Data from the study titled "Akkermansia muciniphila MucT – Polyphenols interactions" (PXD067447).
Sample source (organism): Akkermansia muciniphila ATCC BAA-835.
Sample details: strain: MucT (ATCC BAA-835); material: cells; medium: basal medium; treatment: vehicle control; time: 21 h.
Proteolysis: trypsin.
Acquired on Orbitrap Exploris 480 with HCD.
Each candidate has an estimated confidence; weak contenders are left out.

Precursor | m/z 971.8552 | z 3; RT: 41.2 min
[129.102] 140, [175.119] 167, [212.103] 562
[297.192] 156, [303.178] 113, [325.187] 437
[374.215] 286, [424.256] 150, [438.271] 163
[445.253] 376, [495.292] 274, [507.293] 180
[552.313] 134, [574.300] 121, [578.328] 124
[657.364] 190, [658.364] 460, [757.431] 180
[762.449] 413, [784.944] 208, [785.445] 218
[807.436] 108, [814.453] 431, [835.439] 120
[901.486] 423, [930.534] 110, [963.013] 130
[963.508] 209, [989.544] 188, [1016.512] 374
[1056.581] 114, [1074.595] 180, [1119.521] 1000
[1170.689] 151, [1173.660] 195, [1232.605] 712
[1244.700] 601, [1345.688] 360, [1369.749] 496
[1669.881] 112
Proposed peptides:
* LAAPAAGPLPAGSVAPNILLCDSGVNVAAQR (0.99)
Chemical formula: C127H213N37O39S | Cleavages seen: 20 of 30 | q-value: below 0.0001 | From protein: Biotin/lipoyl attachment domain-containing protein (Amuc_0947, B2UQP4) | Protein's organism: Akkermansia muciniphila | Observed mass: 2912.544 Da | Order not fixed by the main ion series: L1-A5, P8-L9, P10-A11, G12-S13, P16-I18, N26-V27
Ions assigned:
[129.102] 140 (unassigned), [175.119] 167 (y_1), [212.103] 562 (int(PN))
[297.192] 156 (unassigned), [303.178] 113 (y_2), [325.187] 437 (int(PNI))
[374.215] 286 (y_3), [424.256] 150 (b_5), [438.271] 163 (int(PNIL))
[445.253] 376 (y_4), [495.292] 274 (b_6), [507.293] 180 (int(PAAGPL))
[552.313] 134 (b_7), [574.300] 121 (unassigned), [578.328] 124 (unassigned)
[657.364] 190 (unassigned), [658.364] 460 (y_6), [757.431] 180 (y_7)
[762.449] 413 (b_9), [784.944] 208 (unassigned), [785.445] 218 (unassigned)
[807.436] 108 (unassigned), [814.453] 431 (y_8), [835.439] 120 (y_16++)
[901.486] 423 (y_9), [930.534] 110 (b_11), [963.013] 130 (unassigned)
[963.508] 209 (unassigned), [989.544] 188 (unassigned), [1016.512] 374 (y_10)
[1056.581] 114 (b_13-H2O), [1074.595] 180 (b_13), [1119.521] 1000 (y_11)
[1170.689] 151 (unassigned), [1173.660] 195 (b_14), [1232.605] 712 (y_12)
[1244.700] 601 (b_15), [1345.688] 360 (y_13), [1369.749] 496 (unassigned)
[1669.881] 112 (y_16)